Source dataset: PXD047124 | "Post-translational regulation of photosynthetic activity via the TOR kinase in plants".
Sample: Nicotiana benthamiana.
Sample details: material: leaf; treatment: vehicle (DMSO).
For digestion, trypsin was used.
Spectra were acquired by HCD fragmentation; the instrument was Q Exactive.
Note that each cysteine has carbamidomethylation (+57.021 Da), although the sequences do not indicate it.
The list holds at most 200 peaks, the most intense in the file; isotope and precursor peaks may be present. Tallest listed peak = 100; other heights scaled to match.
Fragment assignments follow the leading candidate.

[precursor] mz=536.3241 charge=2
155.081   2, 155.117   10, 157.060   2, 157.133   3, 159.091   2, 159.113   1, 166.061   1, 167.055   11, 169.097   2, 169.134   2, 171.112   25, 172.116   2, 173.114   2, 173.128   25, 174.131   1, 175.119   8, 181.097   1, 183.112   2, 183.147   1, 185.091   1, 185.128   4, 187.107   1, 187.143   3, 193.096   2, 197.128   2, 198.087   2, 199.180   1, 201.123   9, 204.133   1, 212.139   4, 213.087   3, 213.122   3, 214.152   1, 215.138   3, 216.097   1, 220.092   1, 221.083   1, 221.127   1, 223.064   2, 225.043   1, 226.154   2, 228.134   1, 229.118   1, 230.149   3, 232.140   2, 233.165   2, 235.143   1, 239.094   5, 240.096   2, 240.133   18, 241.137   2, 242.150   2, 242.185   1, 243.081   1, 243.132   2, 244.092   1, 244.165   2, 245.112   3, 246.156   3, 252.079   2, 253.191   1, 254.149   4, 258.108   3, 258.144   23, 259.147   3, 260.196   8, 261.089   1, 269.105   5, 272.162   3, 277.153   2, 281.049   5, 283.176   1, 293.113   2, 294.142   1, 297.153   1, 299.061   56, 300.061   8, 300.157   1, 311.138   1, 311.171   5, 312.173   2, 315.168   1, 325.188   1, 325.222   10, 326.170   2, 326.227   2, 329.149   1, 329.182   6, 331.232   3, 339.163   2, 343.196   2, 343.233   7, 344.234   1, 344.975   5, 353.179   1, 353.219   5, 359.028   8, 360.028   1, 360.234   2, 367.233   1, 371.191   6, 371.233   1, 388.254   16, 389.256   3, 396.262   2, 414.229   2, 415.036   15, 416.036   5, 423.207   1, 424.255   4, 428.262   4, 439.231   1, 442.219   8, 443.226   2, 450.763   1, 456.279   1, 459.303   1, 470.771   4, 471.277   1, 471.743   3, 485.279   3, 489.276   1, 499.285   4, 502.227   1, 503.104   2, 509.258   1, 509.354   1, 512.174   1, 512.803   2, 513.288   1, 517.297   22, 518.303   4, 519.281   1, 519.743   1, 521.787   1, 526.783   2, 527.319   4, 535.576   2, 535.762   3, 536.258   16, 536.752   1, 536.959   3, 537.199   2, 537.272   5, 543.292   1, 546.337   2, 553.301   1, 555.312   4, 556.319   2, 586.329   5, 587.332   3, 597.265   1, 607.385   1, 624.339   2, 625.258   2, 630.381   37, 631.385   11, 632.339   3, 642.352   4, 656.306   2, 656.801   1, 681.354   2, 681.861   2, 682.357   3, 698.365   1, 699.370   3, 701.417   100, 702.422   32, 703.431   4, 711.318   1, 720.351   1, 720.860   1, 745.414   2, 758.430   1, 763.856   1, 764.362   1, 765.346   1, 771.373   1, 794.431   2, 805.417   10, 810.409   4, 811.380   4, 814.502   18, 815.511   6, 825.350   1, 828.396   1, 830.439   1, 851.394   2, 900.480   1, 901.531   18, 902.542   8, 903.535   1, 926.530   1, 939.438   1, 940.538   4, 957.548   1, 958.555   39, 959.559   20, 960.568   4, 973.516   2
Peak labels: 260.20 y2+ +LK, 331.23 y3+ +A, 388.25 y4+ +G, 517.30 y5+ +E, 630.38 y6+ +I, 701.42 y7+ +A, 814.50 y8+ +I, 901.53 y9+ +S, 958.56 y10+ +G, 171.11 b2+ +LG, 258.14 b3+ +S, 242.19 y2-H2O+, 499.29 y5-H2O+, 940.54 y10-H2O+, 470.77 y10-H2O++, 240.13 b3-H2O+, 353.22 b4-H2O+, 424.26 b5-H2O+, 794.43 b9-H2O+, 230.15 a3+, 527.32 p-H2O++, 157.13 internal IA-CO, 173.13 internal SI-CO, 183.11 internal SI-H2O, 185.13 internal IA, 201.12 internal SI, 215.14 internal IE-CO, 240.10 internal EGA-H2O, 242.15 internal GAL, 243.13 internal IE, 254.15 internal SIA-H2O, 258.11 internal EGA, 272.16 internal SIA, 300.16 internal IEG, 329.18 internal GSIA, 371.19 internal AIEG, 172.12 b2+ isotope, 174.13 internal SI-CO isotope, 241.14 b3-H2O+ isotope, 259.15 b3+ isotope, 389.26 y4+ isotope, 471.28 y10-H2O++ isotope, 518.30 y5+ isotope, 631.39 y6+ isotope, 702.42 y7+ isotope, 703.43 y7+ 2nd isotope, 815.51 y8+ isotope, 902.54 y9+ isotope, 959.56 y10+ isotope, 960.57 y10+ 2nd isotope
First choice: LGSIAIEGALK
Reliability: firm
Other contenders: n/a
Modifications: none | Precursor error: +0.1 ppm | Intensity explained: 55% | Order not fixed by the main ion series: L10-K11